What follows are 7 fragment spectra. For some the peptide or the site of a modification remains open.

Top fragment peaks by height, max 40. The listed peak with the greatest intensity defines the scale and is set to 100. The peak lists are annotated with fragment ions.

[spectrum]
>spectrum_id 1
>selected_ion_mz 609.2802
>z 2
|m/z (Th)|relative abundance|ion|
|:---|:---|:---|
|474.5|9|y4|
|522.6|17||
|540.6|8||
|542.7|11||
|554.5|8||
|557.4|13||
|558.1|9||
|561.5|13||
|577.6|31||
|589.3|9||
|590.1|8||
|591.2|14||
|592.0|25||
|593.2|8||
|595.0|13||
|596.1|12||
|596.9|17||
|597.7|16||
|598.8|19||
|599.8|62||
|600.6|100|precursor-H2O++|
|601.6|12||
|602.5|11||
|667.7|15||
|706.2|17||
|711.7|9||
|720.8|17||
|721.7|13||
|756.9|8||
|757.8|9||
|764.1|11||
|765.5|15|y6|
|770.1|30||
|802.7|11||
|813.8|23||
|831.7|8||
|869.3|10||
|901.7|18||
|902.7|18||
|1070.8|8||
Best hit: M[Oxidation]SW[Dioxidation]YQVLDK, uncertain
Observed mass: 1216.546 Da

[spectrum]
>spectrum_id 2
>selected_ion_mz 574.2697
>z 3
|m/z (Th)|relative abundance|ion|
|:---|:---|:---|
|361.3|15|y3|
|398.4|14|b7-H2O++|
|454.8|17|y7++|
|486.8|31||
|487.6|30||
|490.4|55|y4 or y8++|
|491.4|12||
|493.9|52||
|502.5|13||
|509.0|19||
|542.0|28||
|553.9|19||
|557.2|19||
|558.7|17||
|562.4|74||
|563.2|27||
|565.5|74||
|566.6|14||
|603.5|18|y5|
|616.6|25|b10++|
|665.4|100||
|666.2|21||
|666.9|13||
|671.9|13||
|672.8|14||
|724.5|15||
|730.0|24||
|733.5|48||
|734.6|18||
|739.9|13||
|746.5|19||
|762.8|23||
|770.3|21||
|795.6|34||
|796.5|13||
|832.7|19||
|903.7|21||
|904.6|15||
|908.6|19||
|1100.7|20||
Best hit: ETFNHLASW[Dioxidation]LEDAR, uncertain
Observed mass: 1719.787 Da

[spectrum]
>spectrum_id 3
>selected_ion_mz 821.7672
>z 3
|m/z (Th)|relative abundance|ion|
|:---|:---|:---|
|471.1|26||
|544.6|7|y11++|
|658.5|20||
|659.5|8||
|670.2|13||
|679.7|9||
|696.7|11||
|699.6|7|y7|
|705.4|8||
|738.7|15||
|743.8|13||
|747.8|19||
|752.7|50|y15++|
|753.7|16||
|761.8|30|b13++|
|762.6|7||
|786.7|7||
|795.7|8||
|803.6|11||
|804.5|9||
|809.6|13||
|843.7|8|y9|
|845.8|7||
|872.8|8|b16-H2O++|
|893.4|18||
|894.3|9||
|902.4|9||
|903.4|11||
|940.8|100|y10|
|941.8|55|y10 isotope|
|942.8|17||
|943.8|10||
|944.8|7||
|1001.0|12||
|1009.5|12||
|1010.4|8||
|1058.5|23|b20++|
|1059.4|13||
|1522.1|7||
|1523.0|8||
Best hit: WYSHITGLIESSFPGSPVGVSLK isolated at M+2, probable
Molecular formula: C115H173N27O33; Monoisotopic mass: 2460.2689 Da; Explained intensity: 44%; Observed mass: 2462.280 Da (M+2 peak)

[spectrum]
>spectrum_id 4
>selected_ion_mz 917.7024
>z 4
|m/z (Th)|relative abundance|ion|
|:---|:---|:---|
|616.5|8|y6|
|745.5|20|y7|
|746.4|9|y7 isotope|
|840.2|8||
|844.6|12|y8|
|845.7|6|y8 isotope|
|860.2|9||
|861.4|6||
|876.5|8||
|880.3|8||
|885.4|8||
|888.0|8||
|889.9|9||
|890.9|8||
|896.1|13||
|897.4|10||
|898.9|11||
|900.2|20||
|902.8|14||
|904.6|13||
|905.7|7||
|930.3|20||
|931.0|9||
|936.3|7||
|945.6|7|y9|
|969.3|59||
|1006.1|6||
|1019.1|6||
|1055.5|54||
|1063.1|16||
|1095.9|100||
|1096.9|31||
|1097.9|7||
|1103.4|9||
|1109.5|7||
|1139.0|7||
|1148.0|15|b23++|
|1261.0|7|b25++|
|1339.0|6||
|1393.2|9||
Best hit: ALGTPETTTVEEPAEAEKPALGTPETTTVEDPAEGK isolated at M+1, uncertain
Observed mass: 3666.780 Da (M+1 peak)

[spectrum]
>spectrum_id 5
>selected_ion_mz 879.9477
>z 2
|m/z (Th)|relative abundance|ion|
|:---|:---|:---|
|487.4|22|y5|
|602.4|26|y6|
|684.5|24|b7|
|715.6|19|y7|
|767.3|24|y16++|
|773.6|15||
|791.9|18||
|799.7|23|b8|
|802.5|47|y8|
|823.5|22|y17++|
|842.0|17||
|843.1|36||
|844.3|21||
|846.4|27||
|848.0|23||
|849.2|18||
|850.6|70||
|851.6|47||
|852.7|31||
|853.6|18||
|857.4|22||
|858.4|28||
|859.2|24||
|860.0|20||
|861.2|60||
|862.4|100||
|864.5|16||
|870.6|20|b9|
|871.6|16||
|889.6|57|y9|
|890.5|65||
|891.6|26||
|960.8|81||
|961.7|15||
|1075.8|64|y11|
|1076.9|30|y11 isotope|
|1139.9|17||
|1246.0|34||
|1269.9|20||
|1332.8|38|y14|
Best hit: LLAESGLDASSIN[Deamidated]GTGPR, probable
Molecular formula: C73H123N21O29; Monoisotopic mass: 1757.8796 Da; Explained intensity: 32%; Observed mass: 1757.881 Da

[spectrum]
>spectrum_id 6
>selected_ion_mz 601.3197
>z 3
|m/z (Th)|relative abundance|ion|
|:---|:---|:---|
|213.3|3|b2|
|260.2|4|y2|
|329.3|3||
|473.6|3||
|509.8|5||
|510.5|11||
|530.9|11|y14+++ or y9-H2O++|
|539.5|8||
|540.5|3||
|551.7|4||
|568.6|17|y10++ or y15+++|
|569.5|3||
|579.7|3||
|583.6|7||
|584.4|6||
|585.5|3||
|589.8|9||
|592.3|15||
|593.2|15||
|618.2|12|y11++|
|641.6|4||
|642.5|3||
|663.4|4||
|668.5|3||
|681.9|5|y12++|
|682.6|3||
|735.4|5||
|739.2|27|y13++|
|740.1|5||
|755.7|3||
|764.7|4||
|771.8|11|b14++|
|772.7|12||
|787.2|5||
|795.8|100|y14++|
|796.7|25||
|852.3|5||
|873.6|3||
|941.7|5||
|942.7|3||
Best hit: VIINQVGDN[Deamidated]GYRPDLK, uncertain; alternatively VIINQ[Deamidated]VGDNGYRPDLK, outside chance
Observed mass: 1800.937 Da

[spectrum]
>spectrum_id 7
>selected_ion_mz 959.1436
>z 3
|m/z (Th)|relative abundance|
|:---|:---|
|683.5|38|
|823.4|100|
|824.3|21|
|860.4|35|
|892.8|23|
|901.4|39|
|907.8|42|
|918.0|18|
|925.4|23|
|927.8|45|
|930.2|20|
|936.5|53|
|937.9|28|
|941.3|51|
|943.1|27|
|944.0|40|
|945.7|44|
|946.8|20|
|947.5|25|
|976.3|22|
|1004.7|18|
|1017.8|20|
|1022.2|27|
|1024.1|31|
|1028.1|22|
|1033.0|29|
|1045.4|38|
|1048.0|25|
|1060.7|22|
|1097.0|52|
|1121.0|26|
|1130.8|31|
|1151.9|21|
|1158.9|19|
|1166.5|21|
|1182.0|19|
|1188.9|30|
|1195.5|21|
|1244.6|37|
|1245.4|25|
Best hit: unidentified
Observed mass: 2874.409 Da

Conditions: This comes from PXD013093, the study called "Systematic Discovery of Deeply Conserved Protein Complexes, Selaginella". Origin (species): Selaginella moellendorffii. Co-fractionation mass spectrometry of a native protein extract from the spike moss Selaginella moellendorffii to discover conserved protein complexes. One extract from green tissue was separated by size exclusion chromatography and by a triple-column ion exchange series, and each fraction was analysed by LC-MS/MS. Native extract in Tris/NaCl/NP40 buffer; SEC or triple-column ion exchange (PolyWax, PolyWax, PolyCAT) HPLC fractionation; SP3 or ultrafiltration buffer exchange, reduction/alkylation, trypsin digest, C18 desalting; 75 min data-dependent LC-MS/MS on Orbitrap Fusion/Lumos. Enzyme: trypsin. For these measurements the instrument was Orbitrap Fusion Lumos. MS2 resolution: low (0.5 m/z tolerance).